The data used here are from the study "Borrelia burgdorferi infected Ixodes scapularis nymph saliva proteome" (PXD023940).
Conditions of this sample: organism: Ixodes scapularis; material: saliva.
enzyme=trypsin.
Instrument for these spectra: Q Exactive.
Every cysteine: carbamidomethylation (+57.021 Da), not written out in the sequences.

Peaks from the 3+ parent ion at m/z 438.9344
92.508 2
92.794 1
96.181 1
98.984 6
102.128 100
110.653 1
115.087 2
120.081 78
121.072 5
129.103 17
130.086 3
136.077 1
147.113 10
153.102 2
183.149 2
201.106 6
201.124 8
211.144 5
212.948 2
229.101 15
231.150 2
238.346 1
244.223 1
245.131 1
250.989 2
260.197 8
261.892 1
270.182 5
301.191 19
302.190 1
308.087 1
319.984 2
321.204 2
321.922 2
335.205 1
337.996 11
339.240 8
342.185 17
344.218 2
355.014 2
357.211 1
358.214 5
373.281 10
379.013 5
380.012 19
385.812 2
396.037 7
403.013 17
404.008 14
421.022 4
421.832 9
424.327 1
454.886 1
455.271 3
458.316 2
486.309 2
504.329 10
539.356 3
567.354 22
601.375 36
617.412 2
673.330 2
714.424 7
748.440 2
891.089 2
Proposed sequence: N(+0.98)LKPLFPMLLK, 98%
Modified residues: deamidation on N1 | Elemental formula: C64H107N13O14S | Monoisotopic mass: 1313.7781 Da | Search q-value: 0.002
Labelled peaks:
ion	m/z
Imm-F	120.081
y5+	601.375
b5+	567.354
y5++	301.191
y1-H2O+	129.103
int(PML)	342.185
y3+	373.281
y4+	504.329
y1+	147.113
y2+	260.197
a2+	201.124
int(LKP)	339.240
b6+	714.424
int(PLF)	358.214
y1-NH3+	130.086
a5+	539.356
int(PMLL)	455.271
y6+	748.440
y4-H2O+	486.309
b3+	357.211